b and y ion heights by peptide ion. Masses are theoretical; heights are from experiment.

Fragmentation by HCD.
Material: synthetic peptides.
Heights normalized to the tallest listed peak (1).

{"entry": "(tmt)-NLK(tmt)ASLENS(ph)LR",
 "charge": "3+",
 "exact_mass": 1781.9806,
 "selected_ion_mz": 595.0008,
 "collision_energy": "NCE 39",
 "peakList": [[175.1190, 1.00, "y1"], [288.2030, 0.43, "y2"], [344.2131, 0.34, "b1"], [407.7812, 0.21, "b3^2"], [443.2997, 0.22, "b4^2"], [457.2972, 0.18, "b2"], [486.8158, 0.45, "b5^2"], [543.3578, 0.21, "b6^2"], [607.8791, 0.41, "b7^2"], [664.9006, 0.29, "b8^2"], [748.3997, 0.06, "b9^2"]]}

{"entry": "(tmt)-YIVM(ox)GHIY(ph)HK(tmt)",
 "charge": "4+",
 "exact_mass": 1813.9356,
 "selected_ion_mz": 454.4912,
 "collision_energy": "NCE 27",
 "peakList": [[257.1710, 0.09, "y2^2"], [336.1740, 0.14, "y5^3"], [355.1811, 0.06, "y6^3"], [376.2757, 0.39, "y1"], [378.6858, 0.09, "y3^2"], [393.2336, 0.35, "b1"], [404.1929, 0.17, "y7^3"], [435.2278, 0.21, "y4^2"], [437.2157, 0.10, "y8^3"], [473.7545, 0.06, "b6^2"], [480.5630, 0.28, "b9^3"], [503.7573, 0.24, "y5^2"], [506.3176, 1.00, "b2"], [513.3347, 0.10, "y2"], [530.2966, 0.03, "b7^2"], [532.2680, 0.92, "y6^2"], [605.3860, 0.46, "b3"], [605.7857, 0.75, "y7^2"], [651.8114, 0.05, "b8^2"], [655.3199, 0.16, "y8^2"], [756.3643, 0.07, "y3"], [869.4484, 0.03, "y4"]]}

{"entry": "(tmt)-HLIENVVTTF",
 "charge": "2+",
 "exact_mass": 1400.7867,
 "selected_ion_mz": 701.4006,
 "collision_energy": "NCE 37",
 "peakList": [[166.0863, 0.09, "y1"], [267.1339, 0.14, "y2"], [367.2291, 0.17, "b1"], [368.1816, 0.01, "y3"], [418.7450, 1.00, "b5^2"], [468.2792, 0.28, "b6^2"], [480.3132, 0.34, "b2"], [593.3973, 0.30, "b3"], [722.4398, 0.28, "b4"], [836.4828, 0.80, "b5"], [935.5512, 0.39, "b6"], [1034.6196, 0.12, "b7"], [1135.6672, 0.01, "b8"]]}

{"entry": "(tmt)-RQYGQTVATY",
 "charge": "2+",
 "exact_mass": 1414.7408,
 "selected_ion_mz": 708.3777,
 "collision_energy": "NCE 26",
 "peakList": [[182.0812, 0.11, "y1"], [283.1288, 0.26, "y2"], [354.1660, 0.05, "y3"], [386.2713, 0.03, "b1"], [431.7403, 0.04, "b5^2"], [453.2344, 0.01, "y4"], [482.2641, 0.22, "b6^2"], [531.7983, 0.53, "b7^2"], [554.2820, 0.01, "y5"], [567.3169, 0.95, "b8^2"], [617.8407, 1.00, "b9^2"], [734.4147, 0.02, "b4"], [862.4733, 0.06, "b5"], [963.5209, 0.08, "b6"], [1062.5894, 0.16, "b7"], [1133.6265, 0.22, "b8"], [1234.6742, 0.04, "b9"]]}

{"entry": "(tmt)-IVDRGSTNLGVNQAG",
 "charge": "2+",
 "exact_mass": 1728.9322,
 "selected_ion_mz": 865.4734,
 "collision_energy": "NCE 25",
 "peakList": [[275.1350, 0.05, "y3"], [343.2543, 0.11, "b1"], [389.1779, 0.11, "y4"], [442.3227, 0.04, "b2"], [545.2678, 0.02, "y6"], [557.3496, 0.21, "b3"], [593.3431, 0.05, "b9^2"], [621.8538, 0.05, "b10^2"], [658.3519, 0.03, "y7"], [671.3880, 0.13, "b11^2"], [713.4507, 0.03, "b4"], [728.4095, 0.26, "b12^2"], [772.3948, 0.03, "y8"], [792.4388, 0.93, "b13^2"], [827.9573, 1.00, "b14^2"], [958.5519, 0.03, "b7"], [1072.5948, 0.03, "b8"], [1173.5970, 0.15, "y12"], [1185.6790, 0.09, "b9"], [1242.7003, 0.03, "b10"], [1288.6240, 0.04, "y13"], [1341.7688, 0.12, "b11"], [1387.6924, 0.09, "y14"], [1455.8118, 0.05, "b12"]]}

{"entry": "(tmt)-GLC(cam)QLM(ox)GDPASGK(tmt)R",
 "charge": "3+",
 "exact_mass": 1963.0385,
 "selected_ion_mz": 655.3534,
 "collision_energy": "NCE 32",
 "peakList": [[175.1190, 0.01, "y1"], [400.2757, 0.01, "b2"], [422.7637, 1.00, "y6^2"], [560.3064, 0.01, "b3"], [688.3650, 0.03, "b4"], [801.4490, 0.02, "b5"], [844.5202, 0.03, "y6"], [895.4707, 0.01, "b13^2"], [1120.5328, 0.18, "b8"]]}

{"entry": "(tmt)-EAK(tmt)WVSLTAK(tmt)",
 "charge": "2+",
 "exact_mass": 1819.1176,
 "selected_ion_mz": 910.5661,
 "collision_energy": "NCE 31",
 "peakList": [[359.2128, 0.34, "b1"], [376.2757, 1.00, "y1"], [430.2499, 0.13, "b2"], [447.3128, 0.54, "y2"], [536.8314, 0.11, "b5^2"], [548.3605, 0.54, "y3"], [580.3474, 0.13, "b6^2"], [661.4446, 0.23, "y4"], [687.4133, 0.15, "b8^2"], [695.9448, 0.35, "y8^2"], [722.9318, 0.11, "b9^2"], [731.4633, 1.00, "y9^2"], [748.4766, 0.92, "y5"], [787.5078, 0.79, "b3"], [847.5450, 0.53, "y6"], [973.5871, 0.39, "b4"], [1033.6244, 0.65, "y7"], [1072.6555, 0.65, "b5"], [1272.7716, 0.41, "b7"], [1373.8193, 0.23, "b8"], [1444.8564, 0.27, "b9"]]}

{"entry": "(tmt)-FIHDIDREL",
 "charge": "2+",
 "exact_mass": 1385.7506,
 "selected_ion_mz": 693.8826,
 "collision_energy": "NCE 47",
 "peakList": [[132.1019, 0.06, "y1"], [371.7079, 0.53, "b4^2"], [377.2386, 1.00, "b1"], [417.2456, 0.51, "y3"], [428.2499, 0.02, "b5^2"], [449.2249, 0.01, "y7^2"], [485.7634, 0.04, "b6^2"], [490.3227, 0.80, "b2"], [532.2725, 0.30, "y4"], [627.3816, 0.09, "b3"], [645.3566, 0.28, "y5"], [742.4086, 0.20, "b4"], [760.3835, 0.07, "y6"], [897.4424, 0.08, "y7"], [970.5195, 0.03, "b6"], [1010.5266, 0.03, "y8"]]}

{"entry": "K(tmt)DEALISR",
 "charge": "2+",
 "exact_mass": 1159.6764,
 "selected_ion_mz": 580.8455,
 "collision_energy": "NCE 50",
 "peakList": [[175.1190, 0.82, "y1"], [262.1510, 0.21, "y2"], [375.2350, 0.08, "y3"], [473.2921, 0.74, "b2"], [488.3191, 0.04, "y4"], [559.3562, 0.17, "y5"], [602.3347, 1.00, "b3"], [673.3718, 0.62, "b4"], [688.3988, 0.26, "y6"], [786.4559, 0.11, "b5"], [803.4258, 0.03, "y7"]]}

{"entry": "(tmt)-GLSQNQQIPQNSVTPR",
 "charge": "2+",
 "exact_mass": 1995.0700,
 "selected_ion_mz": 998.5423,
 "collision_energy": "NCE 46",
 "peakList": [[175.1190, 0.35, "y1"], [272.1717, 0.40, "y2"], [287.1917, 1.00, "b1"], [373.2194, 0.08, "y3"], [400.2757, 0.62, "b2"], [472.2878, 0.06, "y4"], [487.3078, 0.48, "b3"], [559.3198, 0.09, "y5"], [615.3663, 0.40, "b4"], [673.3628, 0.05, "y6"], [729.4092, 0.43, "b5"], [801.4213, 0.03, "y7"], [855.4501, 0.04, "y15^2"], [857.4678, 0.40, "b6"], [898.4741, 0.26, "y8"], [985.5264, 0.24, "b7"], [1011.5582, 0.04, "y9"], [1098.6105, 0.03, "b8"], [1139.6167, 0.02, "y10"], [1267.6753, 0.01, "y11"], [1381.7183, 0.01, "y12"]]}

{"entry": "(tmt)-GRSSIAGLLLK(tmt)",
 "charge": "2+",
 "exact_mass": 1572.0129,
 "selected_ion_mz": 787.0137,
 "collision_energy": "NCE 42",
 "peakList": [[287.1917, 0.07, "b1"], [376.2757, 1.00, "y1"], [429.7534, 0.07, "b7^2"], [443.2928, 0.16, "b2"], [486.2954, 0.09, "b8^2"], [489.3598, 0.34, "y2"], [542.8375, 0.07, "b9^2"], [602.4438, 0.15, "y3"], [617.3568, 0.05, "b4"], [715.5280, 0.05, "y4"], [730.4409, 0.04, "b5"], [772.5494, 0.12, "y5"], [801.4780, 0.04, "b6"], [843.5865, 0.09, "y6"], [858.4995, 0.06, "b7"], [971.5836, 0.10, "b8"], [1084.6676, 0.10, "b9"], [1130.7346, 0.05, "y9"], [1197.7517, 0.09, "b10"]]}

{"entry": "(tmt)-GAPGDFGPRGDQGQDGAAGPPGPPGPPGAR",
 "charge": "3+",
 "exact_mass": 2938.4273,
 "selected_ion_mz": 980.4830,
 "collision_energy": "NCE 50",
 "peakList": [[120.0811, 0.19, "immonium F"], [175.1190, 0.35, "y1"], [246.1561, 0.05, "y2"], [287.1917, 0.91, "b1"], [303.1775, 0.03, "y3"], [326.1823, 0.12, "y7^2"], [358.2288, 0.72, "b2"], [374.7086, 0.06, "y8^2"], [400.2303, 0.12, "y4"], [455.2816, 0.02, "b3"], [497.2831, 0.25, "y5"], [512.3030, 0.09, "b4"], [542.7905, 0.02, "b9^2"], [554.3045, 0.15, "y6"], [627.3300, 1.00, "b5"], [628.3307, 0.14, "y15^2"], [628.8147, 0.14, "b11^2"], [651.3573, 0.28, "y7"], [692.8440, 0.07, "b12^2"], [721.3547, 0.06, "b13^2"], [748.4100, 0.19, "y8"], [774.3984, 0.14, "b6"], [785.3840, 0.05, "b14^2"], [805.4315, 0.16, "y9"], [831.4199, 0.21, "b7"], [842.8975, 0.12, "b15^2"], [871.4082, 0.10, "b16^2"], [902.4843, 0.26, "y10"], [906.9268, 0.06, "b17^2"], [928.4377, 0.05, "y21^2"], [942.4453, 0.04, "b18^2"], [970.9561, 0.05, "b19^2"], [999.5370, 0.12, "y11"], [1056.5585, 0.11, "y12"], [1127.5956, 0.07, "y13"], [1198.6327, 0.02, "y14"], [1255.6542, 0.18, "y15"], [1256.6221, 0.08, "b11"], [1370.6812, 0.02, "y16"]]}